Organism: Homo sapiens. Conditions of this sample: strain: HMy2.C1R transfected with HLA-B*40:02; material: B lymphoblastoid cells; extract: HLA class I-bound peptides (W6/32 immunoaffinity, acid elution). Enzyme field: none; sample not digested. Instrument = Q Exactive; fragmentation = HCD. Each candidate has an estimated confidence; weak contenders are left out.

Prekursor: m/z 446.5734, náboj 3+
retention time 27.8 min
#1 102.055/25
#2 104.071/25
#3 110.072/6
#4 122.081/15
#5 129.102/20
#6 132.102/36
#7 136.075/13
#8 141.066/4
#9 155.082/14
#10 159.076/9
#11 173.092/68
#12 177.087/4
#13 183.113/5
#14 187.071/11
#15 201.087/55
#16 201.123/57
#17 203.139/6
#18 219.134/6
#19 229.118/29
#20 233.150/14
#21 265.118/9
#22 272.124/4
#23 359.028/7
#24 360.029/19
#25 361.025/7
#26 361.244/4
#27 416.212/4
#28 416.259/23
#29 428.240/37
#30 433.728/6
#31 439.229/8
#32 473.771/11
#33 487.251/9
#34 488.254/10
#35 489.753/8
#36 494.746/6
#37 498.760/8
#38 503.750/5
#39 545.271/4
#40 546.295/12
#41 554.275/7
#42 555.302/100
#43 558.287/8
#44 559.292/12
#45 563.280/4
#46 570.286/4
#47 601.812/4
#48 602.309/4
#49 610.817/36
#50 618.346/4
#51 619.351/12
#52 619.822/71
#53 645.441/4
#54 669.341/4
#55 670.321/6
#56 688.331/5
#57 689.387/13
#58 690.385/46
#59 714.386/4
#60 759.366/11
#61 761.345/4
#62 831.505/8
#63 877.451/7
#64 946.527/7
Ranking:
#1 VEYDGERKKTL 99%
Modifications: none; Chemical formula: C58H96N16O20; Calculated monoisotopic mass: 1336.6987 Da; Mass error: -0.2 ppm; Share of listed intensity explained: 47%; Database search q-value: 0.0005; Protein: Serine/threonine-protein kinase PLK1 (PLK1, P53350); Taxon: Homo sapiens; Neutral mass: 1336.698 Da; Residues whose order the peaks leave open: G5-E6, R7-K8
Matched peaks: 555.302: y9^2 | 619.822: y10^2 | 201.123: a2 | 132.102: y1 | 610.817: y10-18^2 | 229.118: b2 | 102.055: imm(E) | 416.259: y7^2 | 233.150: y2 | 136.075: imm(Y) | 546.295: y9-18^2 | 187.071: GE internal | 473.771: y8^2 | 159.076: GE-28 internal | 831.505: y7 | 946.527: y8 | 645.441: y5 | 361.244: y3
Probably co-isolated: AEASKEAAL (2+), giving 201.087: b2 | 203.139: y2 | 272.124: b3 | 487.251: b5 | 618.346: y6 | 689.387: y7